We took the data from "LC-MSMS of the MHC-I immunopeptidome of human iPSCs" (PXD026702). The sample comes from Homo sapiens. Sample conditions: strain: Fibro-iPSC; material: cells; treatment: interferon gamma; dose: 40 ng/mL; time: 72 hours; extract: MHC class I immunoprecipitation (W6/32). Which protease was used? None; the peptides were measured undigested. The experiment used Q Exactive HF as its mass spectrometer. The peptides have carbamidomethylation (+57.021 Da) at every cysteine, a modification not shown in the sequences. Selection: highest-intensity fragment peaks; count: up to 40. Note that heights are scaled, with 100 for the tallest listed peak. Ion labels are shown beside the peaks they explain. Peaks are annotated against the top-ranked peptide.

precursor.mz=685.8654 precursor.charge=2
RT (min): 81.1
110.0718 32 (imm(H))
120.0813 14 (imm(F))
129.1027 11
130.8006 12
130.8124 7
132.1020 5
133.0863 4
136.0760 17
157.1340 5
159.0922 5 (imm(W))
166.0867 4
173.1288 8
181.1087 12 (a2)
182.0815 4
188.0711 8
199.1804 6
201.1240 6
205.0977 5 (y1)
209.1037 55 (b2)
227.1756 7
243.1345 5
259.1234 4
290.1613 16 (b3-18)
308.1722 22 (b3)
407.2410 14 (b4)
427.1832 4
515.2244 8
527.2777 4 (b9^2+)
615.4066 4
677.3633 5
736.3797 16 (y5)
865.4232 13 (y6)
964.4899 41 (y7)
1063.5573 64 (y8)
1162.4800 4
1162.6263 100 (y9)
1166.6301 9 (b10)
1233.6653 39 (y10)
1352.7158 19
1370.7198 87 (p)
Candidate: HAVVVEFRDLW 0.99
Theoretical neutral mass: 1369.7143 Da; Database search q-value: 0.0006; Organism: Homo sapiens; Measured neutral mass: 1369.716 Da; Order not shown by the fragments: F7-D9